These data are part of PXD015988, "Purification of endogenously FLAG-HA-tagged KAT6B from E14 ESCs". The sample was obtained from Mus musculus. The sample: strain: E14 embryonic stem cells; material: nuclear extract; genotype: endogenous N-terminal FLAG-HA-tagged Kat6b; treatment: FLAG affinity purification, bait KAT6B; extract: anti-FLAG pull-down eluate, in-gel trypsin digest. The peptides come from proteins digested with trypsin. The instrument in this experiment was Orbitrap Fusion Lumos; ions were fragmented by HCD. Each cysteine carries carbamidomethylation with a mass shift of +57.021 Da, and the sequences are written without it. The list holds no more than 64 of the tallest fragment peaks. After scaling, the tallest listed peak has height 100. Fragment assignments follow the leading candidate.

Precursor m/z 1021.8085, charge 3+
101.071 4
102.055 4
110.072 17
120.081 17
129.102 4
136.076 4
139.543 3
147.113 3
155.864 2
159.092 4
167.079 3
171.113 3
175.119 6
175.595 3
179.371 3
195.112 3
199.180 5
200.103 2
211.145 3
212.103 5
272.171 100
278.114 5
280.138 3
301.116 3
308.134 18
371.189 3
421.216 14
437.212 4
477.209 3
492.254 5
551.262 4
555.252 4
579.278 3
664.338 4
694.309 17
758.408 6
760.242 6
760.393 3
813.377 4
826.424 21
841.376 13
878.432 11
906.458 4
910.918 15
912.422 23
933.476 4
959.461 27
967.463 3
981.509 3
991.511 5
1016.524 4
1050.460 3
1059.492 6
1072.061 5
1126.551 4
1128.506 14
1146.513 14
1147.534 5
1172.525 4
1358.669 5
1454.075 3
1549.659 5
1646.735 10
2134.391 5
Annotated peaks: {"175.119": "y1", "272.171": "y2", "826.424": "y7", "910.918": "y19++", "959.461": "y20++", "308.134": "b3", "421.216": "b4", "492.254": "b5", "579.278": "b6", "694.309": "b7", "841.376": "b8", "912.422": "b9", "1059.492": "b10", "1146.513": "b11", "1128.506": "b11-H2O", "280.138": "a3", "171.113": "int(GL)", "195.112": "int(PP)", "212.103": "int(PGG)", "371.189": "int(AGLE)", "555.252": "int(PGWVD)", "102.055": "imm(E)", "110.072": "imm(H)", "120.081": "imm(F)", "159.092": "imm(W)"}
First choice: (ac)-AGHLASDFAFSPPPGGGDGSAGLEPGWVDPR
Confidence: very likely
Alternatives: none close
Mods: acetylation on the N-terminus | Molecular formula: C137H195N37O44 | Monoisotopic mass: 3062.4159 Da | Precursor mass error: -4.0 ppm | Share of listed intensity explained: 69% | Cleavages seen: 13 of 30 | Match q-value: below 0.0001 | From protein: POU domain, class 5, transcription factor 1 (Pou5f1, P20263) | Position in protein: 2-32 | Organism: Mus musculus | Observed mass: 3062.404 Da | Order not fixed by the main ion series: A1-H3, P13-E24, P25-D29